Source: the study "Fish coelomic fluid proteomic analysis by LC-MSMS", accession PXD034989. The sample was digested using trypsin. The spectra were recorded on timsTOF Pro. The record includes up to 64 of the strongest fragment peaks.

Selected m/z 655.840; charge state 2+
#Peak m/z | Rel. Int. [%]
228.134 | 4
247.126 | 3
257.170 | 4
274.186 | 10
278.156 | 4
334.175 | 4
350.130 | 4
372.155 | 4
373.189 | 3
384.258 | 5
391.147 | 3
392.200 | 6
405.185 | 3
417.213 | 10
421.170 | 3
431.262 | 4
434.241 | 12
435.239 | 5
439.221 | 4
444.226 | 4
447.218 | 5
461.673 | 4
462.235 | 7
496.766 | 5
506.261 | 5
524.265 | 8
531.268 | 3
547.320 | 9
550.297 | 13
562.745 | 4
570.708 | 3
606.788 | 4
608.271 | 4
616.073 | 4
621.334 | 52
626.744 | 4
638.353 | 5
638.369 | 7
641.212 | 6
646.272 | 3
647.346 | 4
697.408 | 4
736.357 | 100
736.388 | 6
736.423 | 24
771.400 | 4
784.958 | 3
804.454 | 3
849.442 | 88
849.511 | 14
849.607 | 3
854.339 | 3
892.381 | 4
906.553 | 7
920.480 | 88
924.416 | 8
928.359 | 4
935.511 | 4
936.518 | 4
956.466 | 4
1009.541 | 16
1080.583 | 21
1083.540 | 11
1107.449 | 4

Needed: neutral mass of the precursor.
Mass (neutral) 1309.665 Da, computed as (m/z − 1.00728) × 2.

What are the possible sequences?
GGLYAIDAFEVR
Confidence in the match: 0.99

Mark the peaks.
228.134 [b3], 274.186 [y2], 334.175 [internal GLY], 373.189 [b4-H2O], 434.241 [a5], 444.226 [b5-H2O], 462.235 [b5], 550.297 [y4], 621.334 [y5], 736.357 [y6], 849.442 [y7], 920.480 [y8], 1083.540 [y9]

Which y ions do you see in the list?
y2, y4, y5, y6, y7, y8 and y9.